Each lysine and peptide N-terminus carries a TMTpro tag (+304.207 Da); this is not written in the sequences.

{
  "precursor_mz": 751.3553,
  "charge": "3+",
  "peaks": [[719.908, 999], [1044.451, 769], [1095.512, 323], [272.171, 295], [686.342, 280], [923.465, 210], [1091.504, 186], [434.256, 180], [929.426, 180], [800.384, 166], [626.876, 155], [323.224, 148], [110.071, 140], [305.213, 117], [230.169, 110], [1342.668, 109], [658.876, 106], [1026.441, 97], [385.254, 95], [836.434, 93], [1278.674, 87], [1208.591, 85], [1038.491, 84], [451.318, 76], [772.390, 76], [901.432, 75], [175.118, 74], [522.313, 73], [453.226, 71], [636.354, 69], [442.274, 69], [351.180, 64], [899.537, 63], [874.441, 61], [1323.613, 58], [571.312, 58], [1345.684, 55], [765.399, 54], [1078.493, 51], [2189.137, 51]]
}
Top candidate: EHDNEDLGDSAENHLPR
Match probability: 0.99
Also possible: n/a
Calculated monoisotopic mass: 2251.0426 Da
Error: +0.6 ppm
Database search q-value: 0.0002
Organism: Mus musculus
Neutral mass: 2251.044 Da
Order taken from the database: none
Explained peaks: y1 (175.118) | y2 (272.171) | y3 (385.254) | y4 (522.313) | y5 (636.354) | y6 (765.399) | y7 (836.434) | y8 (923.465) | y9 (1038.491) | y10 (1095.512) | y11 (1208.591) | y12 (1323.613) | b1 (434.256) | b2 (571.312) | b3 (686.342) | b4 (800.384) | b5 (929.426) | b6 (1044.451) | y10-NH3 (1078.493) | b6-H2O (1026.441) | a4 (772.390) | a5 (901.432) | Imm-H (110.071) | cleaved tag (305.213)

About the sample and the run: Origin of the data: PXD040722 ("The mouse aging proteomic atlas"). The sample is from Mus musculus. Tissue pulverised in liquid nitrogen; whole-tissue lysate in Laemmli buffer or low-soluble fraction after SDS/water washes; S-Trap trypsin digestion, TMT16plex labelling, high-pH RP fractionation; nano-LC C18 on Orbitrap Fusion Lumos, positive DDA. Sample details: strain: C57BL/6J; genotype: wild type; mixed in run: ages 6, 15, 24 and 30 months. The protein sample was treated with trypsin for digestion. Measured on Orbitrap Fusion Lumos.